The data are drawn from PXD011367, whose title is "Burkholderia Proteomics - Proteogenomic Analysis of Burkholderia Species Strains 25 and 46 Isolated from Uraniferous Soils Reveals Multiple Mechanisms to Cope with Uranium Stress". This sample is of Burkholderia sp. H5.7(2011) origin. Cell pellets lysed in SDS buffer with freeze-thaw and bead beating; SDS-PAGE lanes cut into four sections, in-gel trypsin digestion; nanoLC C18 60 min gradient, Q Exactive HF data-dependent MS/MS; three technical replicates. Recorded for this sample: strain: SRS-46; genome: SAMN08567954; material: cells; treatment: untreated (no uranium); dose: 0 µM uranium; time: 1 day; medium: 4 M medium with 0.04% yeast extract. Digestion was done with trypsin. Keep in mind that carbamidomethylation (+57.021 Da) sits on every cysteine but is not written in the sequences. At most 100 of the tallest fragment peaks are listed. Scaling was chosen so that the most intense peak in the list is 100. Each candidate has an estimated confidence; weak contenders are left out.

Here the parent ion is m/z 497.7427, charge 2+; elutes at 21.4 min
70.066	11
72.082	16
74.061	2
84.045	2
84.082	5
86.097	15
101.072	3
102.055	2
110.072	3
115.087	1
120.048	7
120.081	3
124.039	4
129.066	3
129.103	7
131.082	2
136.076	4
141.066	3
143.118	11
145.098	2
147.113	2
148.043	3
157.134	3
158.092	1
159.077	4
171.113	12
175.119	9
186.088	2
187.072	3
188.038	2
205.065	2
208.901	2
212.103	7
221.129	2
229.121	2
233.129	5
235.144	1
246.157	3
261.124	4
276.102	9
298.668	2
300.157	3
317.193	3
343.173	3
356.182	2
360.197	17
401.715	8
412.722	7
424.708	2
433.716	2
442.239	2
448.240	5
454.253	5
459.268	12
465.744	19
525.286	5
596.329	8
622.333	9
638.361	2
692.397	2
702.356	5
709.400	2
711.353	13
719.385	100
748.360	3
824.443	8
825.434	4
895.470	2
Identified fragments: 175.119 (y1+) | 246.157 (y2+) | 360.197 (y3+) | 459.268 (y4+) | 622.333 (y5+) | 719.385 (y6+) | 433.716 (y7++) | 129.066 (b2+) | 276.102 (b3+) | 158.092 (y1-NH3+) | 343.173 (y3-NH3+) | 442.239 (y4-NH3+) | 702.356 (y6-NH3+) | 401.715 (y7-CH4SO++) | 212.103 (b3-CH4SO+) | 101.072 (a2+) | 465.744 (parent-CH4SO++) | 186.088 (NA internal) | 205.065 (GM(ox) internal) | 233.129 (PY-CO internal) | 261.124 (PY internal) | 70.066 (imm. P) | 72.082 (imm. V) | 136.076 (imm. Y)
Assignment: AGM(ox)PYVNAR
Certainty: very strong
Other possibilities: none in contention
Theoretical neutral mass: 993.4702 Da
Error: +0.6 ppm
Observed mass: 993.471 Da
Order not shown by the fragments: A1-G2